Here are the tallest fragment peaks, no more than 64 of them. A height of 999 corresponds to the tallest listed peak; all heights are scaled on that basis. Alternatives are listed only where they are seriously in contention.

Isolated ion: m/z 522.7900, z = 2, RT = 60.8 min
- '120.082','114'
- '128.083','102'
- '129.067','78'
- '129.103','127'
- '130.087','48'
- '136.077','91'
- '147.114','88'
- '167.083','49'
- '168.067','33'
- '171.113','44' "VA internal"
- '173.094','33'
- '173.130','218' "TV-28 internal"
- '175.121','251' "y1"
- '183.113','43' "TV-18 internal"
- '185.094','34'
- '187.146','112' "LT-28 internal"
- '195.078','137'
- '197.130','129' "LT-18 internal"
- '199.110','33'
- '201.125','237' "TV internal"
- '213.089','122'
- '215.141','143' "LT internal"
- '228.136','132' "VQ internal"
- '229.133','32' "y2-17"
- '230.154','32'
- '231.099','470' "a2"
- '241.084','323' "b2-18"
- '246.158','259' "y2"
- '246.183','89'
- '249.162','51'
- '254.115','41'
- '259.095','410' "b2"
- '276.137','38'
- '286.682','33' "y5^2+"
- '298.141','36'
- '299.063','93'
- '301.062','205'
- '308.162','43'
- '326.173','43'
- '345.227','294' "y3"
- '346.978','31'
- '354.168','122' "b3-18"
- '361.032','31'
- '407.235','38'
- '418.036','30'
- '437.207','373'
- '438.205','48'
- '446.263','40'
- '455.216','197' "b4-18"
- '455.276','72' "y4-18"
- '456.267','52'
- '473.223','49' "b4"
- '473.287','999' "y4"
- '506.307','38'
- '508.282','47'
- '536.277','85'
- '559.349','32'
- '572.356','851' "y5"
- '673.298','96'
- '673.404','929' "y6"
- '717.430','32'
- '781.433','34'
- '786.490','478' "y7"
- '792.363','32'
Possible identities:
1. EELTVQVAR | almost certain
Error: +4.1 ppm | Explained intensity: 71% | Protein: Cilia- and flagella-associated protein 298 (CFAP298, P57076) | Position in protein: 25-33 | Stretches of unproven order: none

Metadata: The sample was taken from Homo sapiens. Fragmented by HCD.